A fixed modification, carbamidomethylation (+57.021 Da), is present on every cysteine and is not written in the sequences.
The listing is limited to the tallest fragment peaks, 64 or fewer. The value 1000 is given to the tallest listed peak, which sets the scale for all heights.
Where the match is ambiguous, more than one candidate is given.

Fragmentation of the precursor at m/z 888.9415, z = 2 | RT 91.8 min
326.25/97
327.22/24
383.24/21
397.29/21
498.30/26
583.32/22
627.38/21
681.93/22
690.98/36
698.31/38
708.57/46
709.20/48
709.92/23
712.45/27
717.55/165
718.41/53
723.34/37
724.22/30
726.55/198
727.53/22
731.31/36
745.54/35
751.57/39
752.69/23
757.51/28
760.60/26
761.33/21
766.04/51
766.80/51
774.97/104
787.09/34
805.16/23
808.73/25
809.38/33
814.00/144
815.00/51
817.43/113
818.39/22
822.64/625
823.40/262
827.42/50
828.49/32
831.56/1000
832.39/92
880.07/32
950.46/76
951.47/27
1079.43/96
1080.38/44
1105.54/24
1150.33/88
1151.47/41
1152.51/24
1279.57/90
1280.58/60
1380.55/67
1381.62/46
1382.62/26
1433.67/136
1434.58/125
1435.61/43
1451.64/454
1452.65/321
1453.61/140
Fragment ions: y3 = 326.25; y4 = 397.29; y5 = 498.30; y6 = 627.38; y7 = 698.31; y8 = 827.42; b6 = 723.34; b8 = 950.46; b9 = 1079.43; b10 = 1150.33; b11 = 1279.57; b12 = 1380.55; b13 = 1451.64; b13(2+) = 726.55; b14(2+) = 774.97; b15(2+) = 831.56; b13-H2O = 1433.67; b13-H2O(2+) = 717.55; b15-H2O(2+) = 822.64; precursor-H2O(2+) = 880.07; y8+i = 828.49; b8+i = 951.47; b9+i = 1080.38; b10+i = 1151.47; b11+i = 1280.58; b12+i = 1381.62; b13+i = 1452.65
Sequence: TNHQLENLEAETAPLP 99%
Modifications: none
Elemental formula: C76H121N21O28
Calculated mass: 1775.8690 Da
Explained intensity: 68%
Taxon: Mus musculus
Order taken from the database: T1-E6, N7-L8

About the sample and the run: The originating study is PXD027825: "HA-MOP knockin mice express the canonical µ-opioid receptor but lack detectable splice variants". Material from Mus musculus was analysed. Conditions of this sample: material: brain HA immunoprecipitate, HA-MOP gel band; genotype: HA-MOP knock-in (HA-tagged Oprm1); treatment: etonitazene; dose: 30 µg/kg i.p; time: 30 min; extract: anti-HA immunoprecipitation, in-gel tryptic digest. Digestion protease: trypsin. MS/MS on LTQ Orbitrap Velos, fragmentation by CID. Fragments were measured at unit resolution, so match them within 0.5 m/z.